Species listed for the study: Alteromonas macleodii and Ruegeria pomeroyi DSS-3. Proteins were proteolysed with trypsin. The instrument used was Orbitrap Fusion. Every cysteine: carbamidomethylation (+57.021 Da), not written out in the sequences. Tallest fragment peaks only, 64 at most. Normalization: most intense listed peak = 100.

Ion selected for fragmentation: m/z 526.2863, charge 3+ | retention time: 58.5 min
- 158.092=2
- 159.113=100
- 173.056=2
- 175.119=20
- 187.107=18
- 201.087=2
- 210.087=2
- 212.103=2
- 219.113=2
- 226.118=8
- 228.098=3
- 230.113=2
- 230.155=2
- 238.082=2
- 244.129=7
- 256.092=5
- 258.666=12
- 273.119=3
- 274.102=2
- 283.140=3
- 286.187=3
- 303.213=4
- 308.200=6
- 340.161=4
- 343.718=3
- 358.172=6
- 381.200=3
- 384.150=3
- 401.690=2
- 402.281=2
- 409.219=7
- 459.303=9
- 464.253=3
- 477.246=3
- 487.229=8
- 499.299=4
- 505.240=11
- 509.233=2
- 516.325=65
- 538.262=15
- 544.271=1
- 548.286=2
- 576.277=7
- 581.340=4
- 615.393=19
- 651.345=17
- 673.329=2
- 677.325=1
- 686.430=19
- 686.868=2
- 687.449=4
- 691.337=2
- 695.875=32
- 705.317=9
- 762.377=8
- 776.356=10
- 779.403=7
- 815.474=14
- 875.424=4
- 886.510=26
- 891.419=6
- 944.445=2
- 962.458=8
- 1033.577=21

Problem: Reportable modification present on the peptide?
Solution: No modifications to list.

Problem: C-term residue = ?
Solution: Arginine, symbol R.

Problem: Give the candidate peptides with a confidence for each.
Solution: SVGGDKFAEAVGGVKR
Confidence: firm
Not ruled out: nothing close

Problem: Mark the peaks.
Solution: 175.12 = y1 +R, 303.21 = y2 +K, 402.28 = y3 +V, 459.30 = y4 +G, 230.16 = y4²⁺, 516.33 = y5 +G, 258.67 = y5²⁺, 615.39 = y6 +V, 308.20 = y6²⁺, 686.43 = y7 +A, 343.72 = y7²⁺, 815.47 = y8 +E, 886.51 = y9 +A, 1033.58 = y10 +F, 581.34 = y11²⁺ +K, 695.88 = y14²⁺ +GGD, 464.25 = y14³⁺, 187.11 = b2 +SV, 244.13 = b3 +G, 544.27 = b6 +GDK, 691.34 = b7 +F, 762.38 = b8 +A, 891.42 = b9 +E, 962.46 = b10 +A, 158.09 = y1-NH3, 286.19 = y2-NH3, 499.30 = y5-NH3, 686.87 = y14-H2O²⁺, 226.12 = b3-H2O, 283.14 = b4-H2O, 673.33 = b7-H2O, 944.45 = b10-H2O, 159.11 = a2, 173.06 = internal-GD, 201.09 = internal-AE, 219.11 = internal-FA, 358.17 = internal-GGDK